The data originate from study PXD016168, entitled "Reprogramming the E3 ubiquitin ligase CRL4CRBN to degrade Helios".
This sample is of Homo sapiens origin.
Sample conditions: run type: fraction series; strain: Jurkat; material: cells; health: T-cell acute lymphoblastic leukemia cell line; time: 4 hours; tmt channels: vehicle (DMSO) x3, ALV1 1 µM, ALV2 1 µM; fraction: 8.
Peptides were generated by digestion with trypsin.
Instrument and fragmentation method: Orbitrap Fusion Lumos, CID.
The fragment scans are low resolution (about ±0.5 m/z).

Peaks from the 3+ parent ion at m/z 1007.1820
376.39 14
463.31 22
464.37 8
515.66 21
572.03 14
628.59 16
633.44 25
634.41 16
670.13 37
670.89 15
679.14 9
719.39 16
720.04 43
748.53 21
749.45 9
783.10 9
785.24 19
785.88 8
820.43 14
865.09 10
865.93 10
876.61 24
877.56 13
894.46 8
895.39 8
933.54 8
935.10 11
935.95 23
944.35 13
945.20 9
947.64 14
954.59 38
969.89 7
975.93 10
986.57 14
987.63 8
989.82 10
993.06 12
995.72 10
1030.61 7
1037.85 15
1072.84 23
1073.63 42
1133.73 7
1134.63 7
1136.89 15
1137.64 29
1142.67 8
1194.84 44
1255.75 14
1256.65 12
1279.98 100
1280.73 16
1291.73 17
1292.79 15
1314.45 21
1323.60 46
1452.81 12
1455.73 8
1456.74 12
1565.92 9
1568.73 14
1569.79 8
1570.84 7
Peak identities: 376.39 is y1, 463.31 is y2, 464.37 is y2 M+1, 572.03 is b8++, 628.59 is b9++, 633.44 is y4, 679.14 is b10++, 748.53 is y5, 749.45 is y5 M+1, 783.10 is y13++, 785.24 is b12++, 865.09 is b13++, 876.61 is y6, 877.56 is y6 M+1, 935.10 is b15-H2O++, 944.35 is b15++, 947.64 is y7, 986.57 is y8-H2O, 987.63 is y8-H2O M+1, 1072.84 is b18++, 1133.73 is y9, 1136.89 is b19++, 1142.67 is b8, 1255.75 is b9, 1256.65 is b9 M+1, 1291.73 is y11, 1292.79 is y11 M+1, 1455.73 is b11, 1568.73 is b12, 1569.79 is b12 M+1
Call: (+229.16)-HSQC(+57.02)SEAIITVLC(+57.02)GTEGAQDGLSK(+229.16), 99%
Theoretical neutral mass: 3018.5156 Da
Bonds covered: 13 of 23
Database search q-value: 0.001
Species: Homo sapiens